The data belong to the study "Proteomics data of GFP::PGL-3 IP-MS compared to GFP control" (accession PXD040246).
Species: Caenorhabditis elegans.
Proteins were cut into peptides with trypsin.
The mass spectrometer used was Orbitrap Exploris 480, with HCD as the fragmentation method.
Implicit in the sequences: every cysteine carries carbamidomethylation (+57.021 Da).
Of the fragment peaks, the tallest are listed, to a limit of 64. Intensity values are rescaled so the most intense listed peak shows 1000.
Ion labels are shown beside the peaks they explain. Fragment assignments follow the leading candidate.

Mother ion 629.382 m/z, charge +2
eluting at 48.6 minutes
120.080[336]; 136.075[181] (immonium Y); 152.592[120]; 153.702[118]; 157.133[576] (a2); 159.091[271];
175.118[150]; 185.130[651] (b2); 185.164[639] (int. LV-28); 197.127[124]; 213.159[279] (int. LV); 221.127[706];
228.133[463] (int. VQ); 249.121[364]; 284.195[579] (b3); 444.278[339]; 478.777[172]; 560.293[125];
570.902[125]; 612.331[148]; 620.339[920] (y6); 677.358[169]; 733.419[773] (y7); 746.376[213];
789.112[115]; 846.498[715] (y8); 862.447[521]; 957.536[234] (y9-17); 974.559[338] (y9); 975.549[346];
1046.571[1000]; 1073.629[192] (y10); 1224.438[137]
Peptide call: ALVQIIGPYGVK
Assignment confidence: 90%
Mods: none | Monoisotopic mass: 1256.7493 Da | Share of listed intensity explained: 54% | Backbone bonds with an ion: 5 of 11 | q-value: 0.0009 | Observed mass: 1256.749 Da | Order not shown by the fragments: A1-L2, G7-K12